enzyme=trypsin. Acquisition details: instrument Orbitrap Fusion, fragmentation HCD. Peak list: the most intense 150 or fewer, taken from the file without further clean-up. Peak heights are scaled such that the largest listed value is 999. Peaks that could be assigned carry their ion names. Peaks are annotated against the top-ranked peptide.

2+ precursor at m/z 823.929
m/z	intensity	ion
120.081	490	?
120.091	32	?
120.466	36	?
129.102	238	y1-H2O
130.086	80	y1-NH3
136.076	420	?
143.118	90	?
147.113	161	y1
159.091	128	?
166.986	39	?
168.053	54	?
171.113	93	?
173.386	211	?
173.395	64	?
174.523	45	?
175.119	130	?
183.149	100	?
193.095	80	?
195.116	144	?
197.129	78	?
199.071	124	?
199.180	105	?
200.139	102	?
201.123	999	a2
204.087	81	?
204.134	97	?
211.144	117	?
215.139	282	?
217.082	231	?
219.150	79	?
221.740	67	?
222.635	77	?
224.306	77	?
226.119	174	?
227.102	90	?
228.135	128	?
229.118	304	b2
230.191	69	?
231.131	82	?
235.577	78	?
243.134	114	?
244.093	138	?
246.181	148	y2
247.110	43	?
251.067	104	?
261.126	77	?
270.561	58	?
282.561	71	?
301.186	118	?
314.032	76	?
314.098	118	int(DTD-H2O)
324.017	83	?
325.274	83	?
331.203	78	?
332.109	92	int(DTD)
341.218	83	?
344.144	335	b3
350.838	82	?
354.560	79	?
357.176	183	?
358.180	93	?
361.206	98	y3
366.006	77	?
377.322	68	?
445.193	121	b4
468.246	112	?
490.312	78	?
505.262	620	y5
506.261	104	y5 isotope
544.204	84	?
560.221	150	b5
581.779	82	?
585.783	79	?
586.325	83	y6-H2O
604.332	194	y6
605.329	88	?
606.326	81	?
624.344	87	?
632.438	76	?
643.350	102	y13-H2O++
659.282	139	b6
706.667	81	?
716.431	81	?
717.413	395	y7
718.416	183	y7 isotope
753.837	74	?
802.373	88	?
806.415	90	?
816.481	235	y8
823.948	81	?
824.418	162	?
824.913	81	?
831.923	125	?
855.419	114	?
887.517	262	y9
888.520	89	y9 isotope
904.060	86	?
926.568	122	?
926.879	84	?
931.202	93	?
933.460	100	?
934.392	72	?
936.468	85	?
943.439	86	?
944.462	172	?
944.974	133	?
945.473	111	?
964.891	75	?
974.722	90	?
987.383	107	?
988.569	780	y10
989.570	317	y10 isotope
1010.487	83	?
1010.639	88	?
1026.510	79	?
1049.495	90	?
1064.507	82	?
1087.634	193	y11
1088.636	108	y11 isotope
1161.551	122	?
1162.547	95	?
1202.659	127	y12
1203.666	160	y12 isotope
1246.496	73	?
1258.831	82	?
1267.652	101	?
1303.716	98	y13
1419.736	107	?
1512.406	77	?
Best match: DLDTDVTAVLVGSDVK
Confidence: secure
Close rivals: -
PTMs: none
Chemical formula: C70H119N17O28
Theoretical neutral mass: 1645.8410 Da
Intensity explained: 41%
Bonds covered: 13 of 15
Neutral mass: 1645.843 Da
Residues the ladder does not order: D1-L2, G12-S13